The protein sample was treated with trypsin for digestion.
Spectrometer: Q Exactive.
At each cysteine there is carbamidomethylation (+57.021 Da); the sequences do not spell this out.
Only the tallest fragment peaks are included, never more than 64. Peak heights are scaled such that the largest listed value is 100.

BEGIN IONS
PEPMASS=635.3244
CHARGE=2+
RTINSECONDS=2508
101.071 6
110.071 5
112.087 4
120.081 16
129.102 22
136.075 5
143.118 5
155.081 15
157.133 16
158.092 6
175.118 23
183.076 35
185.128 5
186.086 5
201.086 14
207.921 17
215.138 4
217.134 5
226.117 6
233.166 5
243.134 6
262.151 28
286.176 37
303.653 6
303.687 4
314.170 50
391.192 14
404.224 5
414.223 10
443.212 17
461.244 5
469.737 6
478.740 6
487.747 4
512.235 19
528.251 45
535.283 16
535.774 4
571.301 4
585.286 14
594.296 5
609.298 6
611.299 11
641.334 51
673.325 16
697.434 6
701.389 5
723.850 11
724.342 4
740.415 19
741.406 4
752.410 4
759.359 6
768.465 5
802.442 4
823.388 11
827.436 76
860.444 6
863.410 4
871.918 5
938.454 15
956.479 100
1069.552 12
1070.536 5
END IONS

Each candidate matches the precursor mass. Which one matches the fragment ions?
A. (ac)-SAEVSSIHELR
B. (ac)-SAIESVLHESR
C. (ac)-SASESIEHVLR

B, sequence (ac)-SAIESVLHESR. Matched ions (b and y): 4 for A, 14 for B and 4 for C.

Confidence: confident
Interpreted peaks:
110.07,imm. H
112.09,imm. R-NH3
157.13,int. AI-CO
158.09,y1-NH3+
175.12,y1+
183.08,b2-H2O+
185.13,int. AI
201.09,b2+
215.14,int. IE-CO
243.13,int. IE
262.15,y2+
286.18,a3+
314.17,b3+
391.19,y3+
414.22,y7++
443.21,b4+
469.74,y8-H2O++
478.74,y8++
512.24,b5-H2O+
528.25,y4+
535.28,y9++
611.30,b6-H2O+
641.33,y5+
827.44,y7+
956.48,y8+
1069.55,y9+